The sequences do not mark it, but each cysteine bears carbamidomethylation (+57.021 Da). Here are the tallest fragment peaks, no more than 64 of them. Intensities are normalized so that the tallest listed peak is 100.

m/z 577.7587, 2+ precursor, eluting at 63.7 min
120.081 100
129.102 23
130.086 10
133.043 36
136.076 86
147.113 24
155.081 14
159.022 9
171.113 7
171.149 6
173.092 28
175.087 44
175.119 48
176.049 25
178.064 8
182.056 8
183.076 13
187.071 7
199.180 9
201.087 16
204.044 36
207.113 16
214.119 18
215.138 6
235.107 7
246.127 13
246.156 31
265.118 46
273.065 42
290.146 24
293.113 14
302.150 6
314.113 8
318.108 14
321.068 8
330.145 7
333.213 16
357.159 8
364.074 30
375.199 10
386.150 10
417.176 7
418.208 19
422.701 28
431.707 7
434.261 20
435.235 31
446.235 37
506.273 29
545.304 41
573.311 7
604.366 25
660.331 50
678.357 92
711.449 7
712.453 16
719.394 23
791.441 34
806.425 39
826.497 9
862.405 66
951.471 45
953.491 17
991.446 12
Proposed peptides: {"YEW[Oxidation]DVAEAR": "strong"}
Mods: oxidation on W3; Formula: C51H71N13O18; Calculated mass: 1153.5040 Da; Measured neutral mass: 1153.503 Da; Order not shown by the fragments: none
Assigned peaks: y1 = 175.12; y2 = 246.16; y3 = 375.20; y4 = 446.24; y5 = 545.30; y6 = 660.33; y7 = 862.41; y7++ = 431.71; y8 = 991.45; b2 = 293.11; y7-H2O++ = 422.70; a2 = 265.12; internal-W[Oxidation]DV = 417.18; immonium Y = 136.08

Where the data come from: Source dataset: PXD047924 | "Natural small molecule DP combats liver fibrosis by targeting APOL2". Origin (species): Homo sapiens. Sample details: strain: LX-2; material: hepatic stellate cells (live-cell labeling); comparison: 20 µM DP-PT probe versus 20 µM DP-PT probe plus 100 µM DP. Protease: trypsin. Which instrument and fragmentation? Q Exactive and HCD.